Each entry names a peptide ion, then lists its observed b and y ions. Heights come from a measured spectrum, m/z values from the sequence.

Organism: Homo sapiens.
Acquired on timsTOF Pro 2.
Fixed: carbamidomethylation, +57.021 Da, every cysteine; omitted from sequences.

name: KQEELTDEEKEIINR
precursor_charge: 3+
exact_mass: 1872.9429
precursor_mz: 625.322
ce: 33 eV
mass: [386.203,386.737,402.246,515.330,623.817,628.330,644.373,680.317,680.359,729.378,736.859,744.881,772.468,809.402,844.405,850.423,873.431,901.510,973.447,1030.553,1102.490,1246.627]
rel: [39,62,50,100,78,27,56,39,50,14,40,45,44,32,20,44,28,25,26,21,33,25]
label: ["b3","y6²⁺","y3","y4","y10²⁺","b5","y5","b11²⁺","y11²⁺","b6","b12²⁺","y12²⁺","y6","y13²⁺","b7","b14²⁺","y14²⁺","y7","b8","y8","b9","y10"]

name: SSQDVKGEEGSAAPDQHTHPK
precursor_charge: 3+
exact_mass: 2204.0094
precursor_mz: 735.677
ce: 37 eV
mass: [418.157,480.238,747.390,951.951,959.469,981.433,1017.448,1030.506,1101.544,1104.480]
rel: [100,56,49,77,99,73,44,8,53,22]
label: ["b4","y8²⁺","y6","y18²⁺","y8","b19²⁺","b10","y9","y10","b11"]

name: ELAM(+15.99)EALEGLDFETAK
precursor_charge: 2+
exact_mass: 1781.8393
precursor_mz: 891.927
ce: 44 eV
mass: [448.240,461.206,590.249,595.309,661.286,710.336,774.370,823.420,880.441,903.413,1009.484,1122.568,1188.545,1193.605,1322.647]
rel: [94,100,63,55,53,49,46,45,42,31,47,84,44,19,19]
label: ["y4","b4","b5","y5","b6","y6","b7","y7","y8","b8","y9","y10","b11","y11","y12"]